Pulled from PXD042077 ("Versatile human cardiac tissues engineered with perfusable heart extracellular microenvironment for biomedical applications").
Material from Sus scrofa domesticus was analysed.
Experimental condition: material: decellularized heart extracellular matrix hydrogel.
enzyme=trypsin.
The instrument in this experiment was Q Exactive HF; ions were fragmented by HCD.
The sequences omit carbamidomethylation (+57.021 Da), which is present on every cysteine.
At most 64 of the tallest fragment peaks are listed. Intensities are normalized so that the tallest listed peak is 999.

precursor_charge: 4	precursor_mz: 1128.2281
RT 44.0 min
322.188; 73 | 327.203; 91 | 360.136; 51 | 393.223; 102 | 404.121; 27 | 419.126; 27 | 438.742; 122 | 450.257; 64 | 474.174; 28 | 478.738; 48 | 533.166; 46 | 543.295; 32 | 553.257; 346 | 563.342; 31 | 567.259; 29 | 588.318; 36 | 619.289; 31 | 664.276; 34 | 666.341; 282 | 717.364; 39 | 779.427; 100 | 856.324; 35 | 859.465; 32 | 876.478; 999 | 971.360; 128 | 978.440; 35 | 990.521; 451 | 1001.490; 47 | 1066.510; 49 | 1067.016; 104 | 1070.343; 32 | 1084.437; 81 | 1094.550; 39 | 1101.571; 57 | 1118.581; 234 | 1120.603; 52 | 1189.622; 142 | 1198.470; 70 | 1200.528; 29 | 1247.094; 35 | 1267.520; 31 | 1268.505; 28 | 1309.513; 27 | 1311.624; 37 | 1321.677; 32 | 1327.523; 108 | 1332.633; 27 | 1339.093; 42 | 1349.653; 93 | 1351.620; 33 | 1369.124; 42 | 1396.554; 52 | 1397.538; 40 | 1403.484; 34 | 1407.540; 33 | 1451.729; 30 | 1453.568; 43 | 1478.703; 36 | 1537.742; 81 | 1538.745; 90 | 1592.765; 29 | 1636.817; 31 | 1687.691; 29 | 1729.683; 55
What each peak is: -
Putative peptide: not identified
Precursor neutral mass: 4508.883 Da